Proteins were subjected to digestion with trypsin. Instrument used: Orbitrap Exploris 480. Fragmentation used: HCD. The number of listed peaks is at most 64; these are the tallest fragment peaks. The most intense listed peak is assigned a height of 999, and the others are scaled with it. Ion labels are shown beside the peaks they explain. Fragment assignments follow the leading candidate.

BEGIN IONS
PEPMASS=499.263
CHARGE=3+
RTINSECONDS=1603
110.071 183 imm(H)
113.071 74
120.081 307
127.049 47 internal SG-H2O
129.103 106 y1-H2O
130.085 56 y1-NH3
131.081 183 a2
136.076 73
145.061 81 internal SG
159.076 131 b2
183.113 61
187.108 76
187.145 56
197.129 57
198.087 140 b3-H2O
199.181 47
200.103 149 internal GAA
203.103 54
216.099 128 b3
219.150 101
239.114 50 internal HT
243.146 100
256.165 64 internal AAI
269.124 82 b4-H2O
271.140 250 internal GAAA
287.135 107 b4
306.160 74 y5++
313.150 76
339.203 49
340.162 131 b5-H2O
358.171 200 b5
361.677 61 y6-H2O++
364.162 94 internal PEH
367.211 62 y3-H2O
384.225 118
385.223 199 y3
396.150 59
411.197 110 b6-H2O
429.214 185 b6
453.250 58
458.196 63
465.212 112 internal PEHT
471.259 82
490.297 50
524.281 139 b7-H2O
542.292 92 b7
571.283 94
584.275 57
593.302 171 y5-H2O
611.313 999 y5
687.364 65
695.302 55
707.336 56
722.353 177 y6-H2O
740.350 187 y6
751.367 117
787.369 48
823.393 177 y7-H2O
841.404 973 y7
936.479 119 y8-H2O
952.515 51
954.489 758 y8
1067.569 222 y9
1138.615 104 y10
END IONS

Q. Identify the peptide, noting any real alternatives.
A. ASGAAAIITEPEHTK (99%)

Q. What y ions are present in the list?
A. y3, y5, y6, y7, y8, y9 and y10.

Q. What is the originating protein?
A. Protein RCC2 (Rcc2, F1LVV4), residues 76 to 90.